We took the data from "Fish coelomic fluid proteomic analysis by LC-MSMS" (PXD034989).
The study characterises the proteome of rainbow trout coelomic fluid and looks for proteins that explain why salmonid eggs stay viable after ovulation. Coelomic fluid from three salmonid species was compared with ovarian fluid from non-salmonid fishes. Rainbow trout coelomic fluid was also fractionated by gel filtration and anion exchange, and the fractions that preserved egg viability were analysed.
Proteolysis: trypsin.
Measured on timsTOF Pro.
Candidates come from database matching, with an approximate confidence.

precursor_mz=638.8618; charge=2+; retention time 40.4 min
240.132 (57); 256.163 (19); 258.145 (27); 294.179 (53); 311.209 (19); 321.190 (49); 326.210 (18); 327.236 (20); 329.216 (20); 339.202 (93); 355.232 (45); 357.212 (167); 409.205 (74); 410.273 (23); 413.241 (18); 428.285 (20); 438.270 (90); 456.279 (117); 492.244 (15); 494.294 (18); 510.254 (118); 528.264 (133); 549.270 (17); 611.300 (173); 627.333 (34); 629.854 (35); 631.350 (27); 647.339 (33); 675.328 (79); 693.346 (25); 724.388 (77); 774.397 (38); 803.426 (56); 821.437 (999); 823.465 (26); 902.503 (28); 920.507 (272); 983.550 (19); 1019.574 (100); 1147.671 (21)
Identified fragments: 294.179 (y2), 409.205 (y3), 510.254 (y4), 611.300 (y5), 724.388 (y6), 821.437 (y7), 920.507 (y8), 1019.574 (y9), 1147.671 (y10), 258.145 (b2), 357.212 (b3), 456.279 (b4), 983.550 (b9), 492.244 (y4-H2O), 803.426 (y7-H2O), 902.503 (y8-H2O), 240.132 (b2-H2O), 339.202 (b3-H2O), 438.270 (b4-H2O), 329.216 (a3), 428.285 (a4), 629.854 (prec-H2O^2), 327.236 (KVV internal), 413.241 (PLTT internal), 528.264 (PLTTD internal), 675.328 (PLTTDF internal)
Proposed peptide: EKVVPLTTDFK (99%)
Matched intensity: 88%
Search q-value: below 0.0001
Stretches of unproven order: F10-K11